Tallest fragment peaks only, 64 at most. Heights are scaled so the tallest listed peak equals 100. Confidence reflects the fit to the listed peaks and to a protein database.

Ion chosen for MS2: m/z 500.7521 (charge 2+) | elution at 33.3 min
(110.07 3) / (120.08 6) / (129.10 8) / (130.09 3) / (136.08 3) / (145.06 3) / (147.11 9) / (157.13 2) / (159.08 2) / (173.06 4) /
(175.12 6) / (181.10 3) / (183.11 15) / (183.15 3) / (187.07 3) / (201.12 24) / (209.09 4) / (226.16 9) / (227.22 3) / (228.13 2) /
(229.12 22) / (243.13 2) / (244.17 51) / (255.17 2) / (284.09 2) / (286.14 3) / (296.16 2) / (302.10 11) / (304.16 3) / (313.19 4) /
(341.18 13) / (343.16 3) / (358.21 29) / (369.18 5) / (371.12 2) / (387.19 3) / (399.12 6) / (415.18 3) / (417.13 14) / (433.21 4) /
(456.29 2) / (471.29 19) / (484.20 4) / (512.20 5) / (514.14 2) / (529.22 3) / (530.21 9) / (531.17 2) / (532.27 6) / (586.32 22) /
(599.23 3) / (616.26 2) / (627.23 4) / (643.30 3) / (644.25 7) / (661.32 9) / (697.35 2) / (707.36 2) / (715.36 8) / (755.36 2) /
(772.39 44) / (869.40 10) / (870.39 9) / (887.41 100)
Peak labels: 147.11 y1 | 244.17 y2 | 358.21 y3 | 471.29 y4 | 586.32 y5 | 715.36 y6 | 772.39 y7 | 887.41 y8 | 229.12 b2 | 286.14 b3 | 415.18 b4 | 530.21 b5 | 129.10 y1-H2O | 130.09 y1-NH3 | 226.16 y2-H2O | 341.18 y3-NH3 | 697.35 y6-H2O | 755.36 y7-NH3 | 869.40 y8-H2O | 870.39 y8-NH3 | 512.20 b5-H2O | 201.12 a2 | 387.19 a4 | 145.06 N[+0.9840]G-CO internal | 159.08 GE-CO internal | 173.06 N[+0.9840]G internal | 187.07 GE internal | 228.13 IN internal | 284.09 N[+0.9840]GE-H2O internal | 302.10 N[+0.9840]GE internal | 343.16 DIN internal | 417.13 N[+0.9840]GED internal
Best candidate: LN[+0.9840]GEDINPK
Probability correct: 99%
Mods: deamidation on N2
Formula: C42H69N11O17
Mass error: +2.4 ppm
Share of listed intensity explained: 78%
Bond coverage: 8 of 8
Source protein: Unconventional myosin-Ic (myo1cb, A0A286Y9H2)
Organism: Danio rerio
Order taken from the database: none

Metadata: Species sampled: Danio rerio. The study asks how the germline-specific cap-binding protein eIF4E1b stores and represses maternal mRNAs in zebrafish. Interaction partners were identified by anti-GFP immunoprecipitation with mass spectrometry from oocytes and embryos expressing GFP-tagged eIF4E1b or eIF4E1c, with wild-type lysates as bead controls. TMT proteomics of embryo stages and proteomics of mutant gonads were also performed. Enzymatic digestion was performed using trypsin. The fragmentation method was HCD.